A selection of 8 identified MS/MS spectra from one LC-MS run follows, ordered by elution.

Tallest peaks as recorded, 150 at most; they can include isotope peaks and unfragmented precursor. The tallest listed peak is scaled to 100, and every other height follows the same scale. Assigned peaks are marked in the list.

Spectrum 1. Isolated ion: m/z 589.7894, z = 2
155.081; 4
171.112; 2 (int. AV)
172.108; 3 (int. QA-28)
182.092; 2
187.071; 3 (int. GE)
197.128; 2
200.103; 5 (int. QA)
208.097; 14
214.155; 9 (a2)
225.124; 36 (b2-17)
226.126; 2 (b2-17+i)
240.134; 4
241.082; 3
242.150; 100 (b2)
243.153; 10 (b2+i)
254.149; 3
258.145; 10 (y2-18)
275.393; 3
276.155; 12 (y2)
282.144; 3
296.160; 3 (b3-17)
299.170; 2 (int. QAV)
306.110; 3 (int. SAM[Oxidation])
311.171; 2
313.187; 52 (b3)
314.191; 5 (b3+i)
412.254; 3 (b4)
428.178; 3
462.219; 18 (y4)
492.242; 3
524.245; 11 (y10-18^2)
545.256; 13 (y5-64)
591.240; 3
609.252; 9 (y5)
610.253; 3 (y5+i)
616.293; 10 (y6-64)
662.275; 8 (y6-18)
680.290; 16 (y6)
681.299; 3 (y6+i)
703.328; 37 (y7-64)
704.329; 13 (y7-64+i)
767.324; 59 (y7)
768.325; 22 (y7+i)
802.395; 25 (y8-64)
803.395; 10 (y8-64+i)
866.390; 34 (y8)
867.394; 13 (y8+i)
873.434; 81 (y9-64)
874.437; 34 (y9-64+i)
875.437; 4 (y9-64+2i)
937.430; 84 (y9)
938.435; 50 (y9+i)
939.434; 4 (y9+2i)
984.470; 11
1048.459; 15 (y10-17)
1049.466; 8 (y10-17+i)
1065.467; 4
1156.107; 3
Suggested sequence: IQAVSAM[Oxidation]GEEK
Match confidence: near certain
Intensity explained: 93%
Bonds covered: 7 of 10
Source protein: Phosphate transport protein (PTP1, B8BVT0)
Stretches of unproven order: I1-Q2, G8-E9, E10-K11

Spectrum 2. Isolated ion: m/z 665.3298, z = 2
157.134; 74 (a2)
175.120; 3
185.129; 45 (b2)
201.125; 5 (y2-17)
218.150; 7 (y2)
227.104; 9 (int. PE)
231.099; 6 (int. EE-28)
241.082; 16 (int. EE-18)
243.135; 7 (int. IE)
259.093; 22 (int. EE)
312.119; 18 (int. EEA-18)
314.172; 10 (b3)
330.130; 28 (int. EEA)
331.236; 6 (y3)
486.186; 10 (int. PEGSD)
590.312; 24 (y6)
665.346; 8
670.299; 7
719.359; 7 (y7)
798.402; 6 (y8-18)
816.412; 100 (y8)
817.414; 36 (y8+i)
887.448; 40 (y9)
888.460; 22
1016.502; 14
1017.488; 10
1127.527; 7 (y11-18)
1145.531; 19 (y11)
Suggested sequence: AIEEAPEGSDLAK
Match confidence: near certain
Intensity explained: 88%
Bonds covered: 8 of 12
Source protein: Mitochondrial alternative oxidase (AOX2, B8CF38)
Stretches of unproven order: A1-I2, G8-D10, A12-K13

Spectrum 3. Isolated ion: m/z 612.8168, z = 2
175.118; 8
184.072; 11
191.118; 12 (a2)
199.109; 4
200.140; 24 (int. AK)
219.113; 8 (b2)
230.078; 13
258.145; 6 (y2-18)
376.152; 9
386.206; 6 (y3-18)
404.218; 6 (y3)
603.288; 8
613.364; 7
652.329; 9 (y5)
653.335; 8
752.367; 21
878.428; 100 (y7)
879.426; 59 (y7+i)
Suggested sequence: FAKPEFTQEK
Match confidence: very likely
Intensity explained: 72%
Bonds covered: 4 of 9
Source protein: Clathrin heavy chain (CHC, B8C8U9)
Stretches of unproven order: F1-A2, P4-E5, F6-T7, Q8-K10

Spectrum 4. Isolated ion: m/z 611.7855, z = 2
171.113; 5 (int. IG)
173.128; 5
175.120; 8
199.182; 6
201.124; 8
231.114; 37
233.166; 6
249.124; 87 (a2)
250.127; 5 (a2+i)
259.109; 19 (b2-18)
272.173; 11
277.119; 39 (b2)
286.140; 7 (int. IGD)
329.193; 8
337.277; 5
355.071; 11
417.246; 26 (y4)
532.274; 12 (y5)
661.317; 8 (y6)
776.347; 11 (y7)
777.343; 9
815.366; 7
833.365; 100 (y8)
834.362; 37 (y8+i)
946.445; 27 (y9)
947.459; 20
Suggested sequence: EFIGDEDGNVK
Match confidence: near certain
Intensity explained: 73%
Bonds covered: 6 of 10
Source protein: Glutamate synthase (gltD, B8C4A8)
Stretches of unproven order: E1-F2, G8-K11

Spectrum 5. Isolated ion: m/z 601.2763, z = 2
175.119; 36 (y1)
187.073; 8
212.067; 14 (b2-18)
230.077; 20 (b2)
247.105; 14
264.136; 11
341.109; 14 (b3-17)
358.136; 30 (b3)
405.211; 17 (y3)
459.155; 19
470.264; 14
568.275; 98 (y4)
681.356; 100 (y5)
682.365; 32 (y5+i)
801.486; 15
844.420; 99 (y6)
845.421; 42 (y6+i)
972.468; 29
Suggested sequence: DNQYLYTER
Match confidence: near certain
Intensity explained: 82%
Bonds covered: 6 of 8
Source protein: Acyltransferase (THAPSDRAFT_928, B8BSU8)
Stretches of unproven order: D1-N2, T7-E8

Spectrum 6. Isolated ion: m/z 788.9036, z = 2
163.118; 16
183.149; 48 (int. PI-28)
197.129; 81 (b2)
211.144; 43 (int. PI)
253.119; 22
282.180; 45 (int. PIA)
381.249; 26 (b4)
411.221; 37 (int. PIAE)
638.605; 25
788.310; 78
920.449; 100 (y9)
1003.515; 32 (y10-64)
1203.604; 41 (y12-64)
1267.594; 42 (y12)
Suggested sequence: VPIAEFGGIQEAM[Oxidation]AK
Match confidence: very likely
Intensity explained: 78%
Bonds covered: 4 of 14
Source protein: Acyl-coenzyme A dehydrogenase (THAPS_269316, B5YP04)
Stretches of unproven order: V1-P2, E5-F6, G7-K15

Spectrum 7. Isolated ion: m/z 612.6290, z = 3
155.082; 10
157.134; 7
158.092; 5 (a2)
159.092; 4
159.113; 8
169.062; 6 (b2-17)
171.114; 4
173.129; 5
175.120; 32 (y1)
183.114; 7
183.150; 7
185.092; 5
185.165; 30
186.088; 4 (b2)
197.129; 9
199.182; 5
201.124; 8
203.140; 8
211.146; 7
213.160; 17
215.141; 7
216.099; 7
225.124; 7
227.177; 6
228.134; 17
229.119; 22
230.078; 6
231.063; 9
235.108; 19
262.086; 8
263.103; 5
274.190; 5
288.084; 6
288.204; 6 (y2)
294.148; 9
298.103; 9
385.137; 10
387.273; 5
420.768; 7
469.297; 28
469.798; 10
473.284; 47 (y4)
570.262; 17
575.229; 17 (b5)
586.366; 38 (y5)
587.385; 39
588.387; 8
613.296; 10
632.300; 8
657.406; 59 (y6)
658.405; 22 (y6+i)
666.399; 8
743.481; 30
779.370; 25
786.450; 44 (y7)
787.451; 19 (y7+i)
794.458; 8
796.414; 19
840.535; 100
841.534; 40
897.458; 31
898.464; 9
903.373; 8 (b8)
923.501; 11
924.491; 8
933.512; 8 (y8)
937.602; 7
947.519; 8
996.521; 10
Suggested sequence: ANQNM[Oxidation]VNDFEAINALR
Match confidence: near certain
Intensity explained: 30%
Bonds covered: 9 of 15
Source protein: ATP synthase subunit b (THAPSDRAFT_24864, B8CCH4)
Stretches of unproven order: A1-N2, Q3-M5, V6-D8, N13-A14

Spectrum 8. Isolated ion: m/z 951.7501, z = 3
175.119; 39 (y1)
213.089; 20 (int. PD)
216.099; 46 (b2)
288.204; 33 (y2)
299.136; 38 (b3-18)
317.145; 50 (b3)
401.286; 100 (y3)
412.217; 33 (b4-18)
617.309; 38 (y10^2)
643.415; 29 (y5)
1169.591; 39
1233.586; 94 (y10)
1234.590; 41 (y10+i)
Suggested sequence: TNTIQC[Carbamidomethyl]DDLTNDDNPDC[Carbamidomethyl]AM[Oxidation]EIILR
Match confidence: very likely
Intensity explained: 94%
Bonds covered: 7 of 23
Source protein: DUF305 domain-containing protein (THAPSDRAFT_bd1757, B8LE04)
Stretches of unproven order: T1-N2, I4-N14, P15-M19, E20-I21

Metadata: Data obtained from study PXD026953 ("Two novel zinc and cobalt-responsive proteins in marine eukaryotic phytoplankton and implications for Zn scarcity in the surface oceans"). Conditions of this sample: organism: Thalassiosira pseudonana; strain: CCMP1335; material: whole cells; treatment: cobalt added (no zinc); time: log phase; medium: EDTA-buffered trace metal seawater medium. The peptides result from digestion with trypsin. The peptides were measured on Q Exactive.